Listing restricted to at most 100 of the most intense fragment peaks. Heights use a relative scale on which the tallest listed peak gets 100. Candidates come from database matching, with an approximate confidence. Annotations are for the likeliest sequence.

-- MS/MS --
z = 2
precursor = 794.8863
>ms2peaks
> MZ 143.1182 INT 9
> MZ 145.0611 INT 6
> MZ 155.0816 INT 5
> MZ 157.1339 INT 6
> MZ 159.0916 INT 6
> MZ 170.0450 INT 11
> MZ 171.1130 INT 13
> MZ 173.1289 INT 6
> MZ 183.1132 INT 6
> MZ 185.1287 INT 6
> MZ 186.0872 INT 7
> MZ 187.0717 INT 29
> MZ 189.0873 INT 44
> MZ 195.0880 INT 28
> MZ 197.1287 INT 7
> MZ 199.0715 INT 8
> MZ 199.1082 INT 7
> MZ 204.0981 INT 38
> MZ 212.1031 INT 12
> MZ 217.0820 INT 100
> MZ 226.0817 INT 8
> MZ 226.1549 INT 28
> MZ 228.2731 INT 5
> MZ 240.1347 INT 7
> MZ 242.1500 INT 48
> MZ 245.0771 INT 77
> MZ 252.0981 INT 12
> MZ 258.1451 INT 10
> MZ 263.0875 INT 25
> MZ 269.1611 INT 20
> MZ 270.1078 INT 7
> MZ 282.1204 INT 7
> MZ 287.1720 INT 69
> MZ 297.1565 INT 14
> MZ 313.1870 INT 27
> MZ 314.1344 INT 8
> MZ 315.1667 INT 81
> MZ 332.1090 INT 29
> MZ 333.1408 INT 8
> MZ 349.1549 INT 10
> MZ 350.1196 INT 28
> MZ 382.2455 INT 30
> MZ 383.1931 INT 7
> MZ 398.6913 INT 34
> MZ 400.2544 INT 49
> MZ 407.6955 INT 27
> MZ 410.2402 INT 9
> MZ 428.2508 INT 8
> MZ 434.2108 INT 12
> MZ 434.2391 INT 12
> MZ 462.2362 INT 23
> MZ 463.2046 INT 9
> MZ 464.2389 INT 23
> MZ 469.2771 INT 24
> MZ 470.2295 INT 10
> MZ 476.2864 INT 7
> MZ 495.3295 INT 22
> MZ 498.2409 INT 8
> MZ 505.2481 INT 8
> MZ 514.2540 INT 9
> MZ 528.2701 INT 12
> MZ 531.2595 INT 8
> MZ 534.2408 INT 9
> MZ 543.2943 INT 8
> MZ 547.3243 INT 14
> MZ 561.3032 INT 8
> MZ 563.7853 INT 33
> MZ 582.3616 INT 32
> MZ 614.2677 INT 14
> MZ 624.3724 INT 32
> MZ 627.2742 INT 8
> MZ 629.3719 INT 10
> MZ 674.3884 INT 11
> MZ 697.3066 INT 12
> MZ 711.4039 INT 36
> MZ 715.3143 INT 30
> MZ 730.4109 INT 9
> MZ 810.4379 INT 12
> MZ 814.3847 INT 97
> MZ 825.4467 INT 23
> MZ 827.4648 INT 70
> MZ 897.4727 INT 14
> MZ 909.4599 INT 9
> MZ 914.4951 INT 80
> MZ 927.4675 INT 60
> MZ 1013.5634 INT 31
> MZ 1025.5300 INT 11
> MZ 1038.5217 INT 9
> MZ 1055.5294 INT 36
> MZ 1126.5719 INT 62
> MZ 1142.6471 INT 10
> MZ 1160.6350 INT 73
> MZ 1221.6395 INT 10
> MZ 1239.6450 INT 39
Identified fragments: 263.0875 y2 | 350.1196 y3 | 463.2046 y4 | 534.2408 y5 | 195.0880 b2 | 282.1204 b3 | 614.2677 b7 | 715.3143 b8 | 814.3847 b9 | 407.6955 b9++ | 927.4675 b10 | 464.2389 b10++ | 1055.5294 b11 | 528.2701 b11++ | 1126.5719 b12 | 563.7853 b12++ | 1239.6450 b13 | 245.0771 y2-H2O | 332.1090 y3-H2O | 697.3066 b8-H2O | 349.1549 b8-H2O++ | 398.6913 b9-H2O++ | 909.4599 b10-H2O | 1221.6395 b13-H2O | 186.0872 int. GGA | 313.1870 int. LQA
Best hit: GHSFGGATVLQALSED, very strong, 99%
Modified residues: none
Elemental formula: C68H105N19O25
Mass error: +3.2 ppm
Matched intensity: 35%
Bonds covered: 10 of 15
From protein: Platelet-activating factor acetylhydrolase (Pla2g7, Q60963)

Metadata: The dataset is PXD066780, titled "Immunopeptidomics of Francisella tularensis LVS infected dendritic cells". The peptides were not produced by a protease digestion step. The mass spectrometer used for acquisition was Q Exactive.